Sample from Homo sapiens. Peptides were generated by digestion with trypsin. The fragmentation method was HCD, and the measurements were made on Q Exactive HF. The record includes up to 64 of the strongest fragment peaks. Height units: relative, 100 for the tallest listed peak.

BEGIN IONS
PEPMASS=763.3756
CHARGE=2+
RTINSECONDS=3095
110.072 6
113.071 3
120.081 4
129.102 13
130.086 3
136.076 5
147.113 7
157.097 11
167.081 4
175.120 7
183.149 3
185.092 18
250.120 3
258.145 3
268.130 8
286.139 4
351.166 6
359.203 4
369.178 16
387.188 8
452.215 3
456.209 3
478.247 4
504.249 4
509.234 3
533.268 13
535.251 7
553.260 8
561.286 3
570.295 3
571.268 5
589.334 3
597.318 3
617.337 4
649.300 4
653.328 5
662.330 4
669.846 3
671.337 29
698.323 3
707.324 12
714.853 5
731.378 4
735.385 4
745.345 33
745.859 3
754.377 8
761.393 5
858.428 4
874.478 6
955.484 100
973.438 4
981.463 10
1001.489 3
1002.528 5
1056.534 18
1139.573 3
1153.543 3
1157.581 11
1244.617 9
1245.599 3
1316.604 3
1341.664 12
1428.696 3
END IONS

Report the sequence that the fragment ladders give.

Precursor m/z 763.3756 at 2+ works out to 1524.737 Da neutral mass.

y series | from C-terminus | start H2O + H+ (19.018):
y1 175.120: +156.102 = R
y3 359.203: +184.083 = tentatively P + S, order unknown
y 533.268: +174.065 = tentatively C(+71.04), or S + S
y 745.345: +212.077 = tentatively D + P, order unknown
y 858.428: +113.083 = L/I
y 955.484: +97.056 = P
y 1056.534: +101.050 = T
y 1157.581: +101.047 = T
y 1244.617: +87.036 = S
y 1341.664: +97.047 = P
y 1428.696: +87.032 = S
Whole peptide (MH+) minus the last y ion: 97.05 = P

b series | from N-terminus | start H+ (1.007):
b2 185.092: +184.085 = tentatively P + S, order unknown
b4 369.178: +184.086 = tentatively P + S, order unknown
b6 571.268: +202.090 = tentatively A + M, or T + T, order unknown

Sequence with mass gaps: PSPSTTPL<gap 212.077><gap 174.065><gap 184.083>R. Leu and Ile weigh the same, so both are written L.

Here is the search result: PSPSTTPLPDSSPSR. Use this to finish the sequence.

PD weighs 212.080, for the gap of 212.077.
SS weighs 174.064, for the gap of 174.065.
PS weighs 184.085, for the gap of 184.083.
The peptide's calculated mass is 1524.742 Da.

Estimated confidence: 99%
Peaks accounted for: 157.097 a2 | 167.081 b2-H2O | 175.120 y1 | 185.092 b2 | 268.130 int. PST-H2O | 286.139 int. PST | 351.166 b4-H2O | 359.203 y3 | 369.178 b4 | 387.188 int. PSTT | 452.215 b5-H2O | 478.247 y9++ | 533.268 y5 | 553.260 b6-H2O | 571.268 b6 | 662.330 y13-H2O++ | 671.337 y13++ | 714.853 y14++ | 745.345 y7 | 754.377 parent-H2O++ | 858.428 y8 | 955.484 y9 | 1056.534 y10 | 1139.573 y11-H2O | 1157.581 y11 | 1244.617 y12 | 1341.664 y13 | 1428.696 y14